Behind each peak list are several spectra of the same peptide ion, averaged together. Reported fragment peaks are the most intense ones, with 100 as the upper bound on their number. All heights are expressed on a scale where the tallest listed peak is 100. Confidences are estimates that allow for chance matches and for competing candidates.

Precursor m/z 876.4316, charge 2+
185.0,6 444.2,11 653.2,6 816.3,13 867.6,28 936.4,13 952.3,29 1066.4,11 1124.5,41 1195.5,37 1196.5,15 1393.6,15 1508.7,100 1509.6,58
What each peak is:
- 816.3: y7
- 1124.5: y10 +GNH
- 1195.5: y11 +A
- 1508.7: y14 +EAL
- 444.2: b5
- 936.4: b10
- 1393.6: b14
- 867.6: parent-H2O²⁺
- 1196.5: y11 13C
- 1509.6: y14 13C
Best hit: VSGEALAGNHTENIDPK [0.90]
Mods: none
Formula: C73H118N22O28
Theoretical neutral mass: 1750.8486 Da
Share of listed intensity explained: 87%
Order not shown by the fragments: V1-G3, E4-A5, G8-H10, T11-I14, D15-K17

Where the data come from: The biological source of the sample is Zea mays. Precursors were fragmented using HCD. Low-resolution MS/MS; allow 0.5 m/z on fragment masses.